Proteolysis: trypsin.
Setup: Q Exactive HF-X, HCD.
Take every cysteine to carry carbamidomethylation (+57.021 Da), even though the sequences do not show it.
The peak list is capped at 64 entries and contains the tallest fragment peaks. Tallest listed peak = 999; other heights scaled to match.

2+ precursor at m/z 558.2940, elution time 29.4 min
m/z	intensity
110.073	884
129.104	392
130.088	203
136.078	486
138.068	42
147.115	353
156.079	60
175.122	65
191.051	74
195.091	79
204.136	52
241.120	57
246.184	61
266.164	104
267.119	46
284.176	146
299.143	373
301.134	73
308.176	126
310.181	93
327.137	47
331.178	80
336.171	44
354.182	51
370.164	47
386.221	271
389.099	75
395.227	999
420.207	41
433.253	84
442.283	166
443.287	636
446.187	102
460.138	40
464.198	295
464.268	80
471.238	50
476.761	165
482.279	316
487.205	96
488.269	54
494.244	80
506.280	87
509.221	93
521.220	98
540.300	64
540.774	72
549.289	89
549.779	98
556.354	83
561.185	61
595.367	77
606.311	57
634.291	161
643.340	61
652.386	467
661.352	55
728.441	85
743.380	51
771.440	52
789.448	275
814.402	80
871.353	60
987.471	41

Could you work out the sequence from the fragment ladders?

Charge 2+ and m/z 558.2940 put the neutral mass of the precursor at 1114.573 Da.

y ladder, read from the C-terminal end, beginning with water plus a proton (19.018):
y1 147.115: +128.097 = K
y2 284.176: +137.061 = H
y4 482.279: +198.103 = a gap consistent with P + T
y5 595.367: +113.088 = L/I
y6 652.386: +57.019 = G
y7 789.448: +137.062 = H
From the final y ion to the whole peptide (MH+): 326.13 = possibly Y + Y

b ladder from the N-terminus, baseline proton = 1.007:
b2 327.137: +326.130 = possibly Y + Y
b3 464.198: +137.061 = H
b4 521.220: +57.022 = G

Result: [326.130 Da]HGL[198.103 Da]HK, incomplete where a mass is shown. Read L as L or I.

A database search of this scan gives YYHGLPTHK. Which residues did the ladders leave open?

326.130 Da is YY, whose residues add up to 326.127.
198.103 Da is PT, whose residues add up to 198.100.
Calculated mass 1114.556 Da; observed 1114.573 Da.

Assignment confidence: almost certain
Peaks accounted for: y1 at 147.12 | y2 at 284.18 | y4 at 482.28 | y5 at 595.37 | y6 at 652.39 | y7 at 789.45 | y7^2+ at 395.23 | y8^2+ at 476.76 | b2 at 327.14 | b3 at 464.20 | b4 at 521.22 | y1-H2O at 129.10 | y1-NH3 at 130.09 | y2-H2O at 266.16 | y4-H2O at 464.27 | y7-H2O at 771.44 | y7-H2O^2+ at 386.22 | b3-H2O at 446.19 | b7-H2O at 814.40 | a2 at 299.14 | prec-H2O^2+ at 549.29 | prec-NH3^2+ at 549.78 | internal-HG at 195.09 | internal-YH at 301.13 | internal-HGL at 308.18 | internal-PTH at 336.17 | internal-YHGL at 471.24 | imm H at 110.07 | imm Y at 136.08